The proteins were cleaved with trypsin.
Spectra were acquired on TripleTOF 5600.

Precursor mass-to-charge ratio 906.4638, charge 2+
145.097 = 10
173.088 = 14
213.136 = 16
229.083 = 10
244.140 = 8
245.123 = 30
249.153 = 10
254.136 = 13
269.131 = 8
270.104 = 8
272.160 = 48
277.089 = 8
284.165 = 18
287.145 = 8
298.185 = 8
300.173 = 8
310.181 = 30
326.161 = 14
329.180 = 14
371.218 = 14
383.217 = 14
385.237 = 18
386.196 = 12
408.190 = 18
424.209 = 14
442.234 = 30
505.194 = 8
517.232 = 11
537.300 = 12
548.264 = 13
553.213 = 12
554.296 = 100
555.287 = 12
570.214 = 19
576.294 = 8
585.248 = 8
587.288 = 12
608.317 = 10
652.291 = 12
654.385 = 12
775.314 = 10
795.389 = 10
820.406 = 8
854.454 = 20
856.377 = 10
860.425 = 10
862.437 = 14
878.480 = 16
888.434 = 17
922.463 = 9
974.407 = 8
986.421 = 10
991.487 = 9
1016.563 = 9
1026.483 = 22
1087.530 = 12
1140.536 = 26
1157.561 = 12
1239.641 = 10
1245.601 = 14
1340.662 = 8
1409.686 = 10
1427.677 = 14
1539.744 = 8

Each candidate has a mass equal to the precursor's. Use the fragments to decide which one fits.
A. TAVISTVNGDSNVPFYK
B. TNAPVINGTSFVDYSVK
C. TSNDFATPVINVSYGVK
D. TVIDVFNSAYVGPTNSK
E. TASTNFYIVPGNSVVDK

Candidate A, TAVISTVNGDSNVPFYK.

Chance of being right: 0.99
Ions assigned: 310.18 y2 | 554.30 y4 | 854.45 y7 | 1026.48 y9 | 1140.54 y10 | 1340.66 y12 | 1427.68 y13 | 820.41 y15++ | 272.16 b3 | 385.24 b4 | 1409.69 y13-H2O | 654.39 b7-H2O | 145.10 a2 | 408.19 internal PFY